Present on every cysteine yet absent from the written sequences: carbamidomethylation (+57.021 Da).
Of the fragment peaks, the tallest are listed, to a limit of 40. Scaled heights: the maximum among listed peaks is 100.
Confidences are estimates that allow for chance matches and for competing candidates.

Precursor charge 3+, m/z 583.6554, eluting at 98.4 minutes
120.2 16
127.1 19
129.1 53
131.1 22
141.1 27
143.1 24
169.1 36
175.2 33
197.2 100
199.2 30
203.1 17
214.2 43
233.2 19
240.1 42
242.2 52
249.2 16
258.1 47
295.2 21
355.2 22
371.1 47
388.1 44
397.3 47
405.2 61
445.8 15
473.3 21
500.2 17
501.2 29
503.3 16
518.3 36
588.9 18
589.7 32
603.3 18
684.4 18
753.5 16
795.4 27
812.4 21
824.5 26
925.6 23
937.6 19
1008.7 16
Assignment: AAAMLDPAAIALHGLWK 99%
PTMs: none
Theoretical neutral mass: 1747.9443 Da
Intensity explained: 27%
Bond coverage: 8 of 16
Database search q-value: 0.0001
Measured neutral mass: 1747.944 Da
Annotated peaks:
120.2 16 none
127.1 19 none
129.1 53 y1-H2O
131.1 22 none
141.1 27 none
143.1 24 b2
169.1 36 none
175.2 33 none
197.2 100 none
199.2 30 none
203.1 17 none
214.2 43 b3
233.2 19 none
240.1 42 none
242.2 52 none
249.2 16 none
258.1 47 none
295.2 21 none
355.2 22 none
371.1 47 b8++
388.1 44 none
397.3 47 none
405.2 61 none
445.8 15 none
473.3 21 none
500.2 17 none
501.2 29 none
503.3 16 y4
518.3 36 none
588.9 18 y11++
589.7 32 none
603.3 18 none
684.4 18 none
753.5 16 y6
795.4 27 none
812.4 21 b9
824.5 26 y7
925.6 23 b10
937.6 19 y8
1008.7 16 y9

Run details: Sample: Mycolicibacterium smegmatis. Conditions of this sample: material: whole cells; medium: Middlebrook 7H9; time: mid-exponential phase (OD600 0.8); genotype: wild type. Proteins were digested with trypsin. Data were collected on Orbitrap Fusion. Fragments were measured at unit resolution, so match them within 0.5 m/z.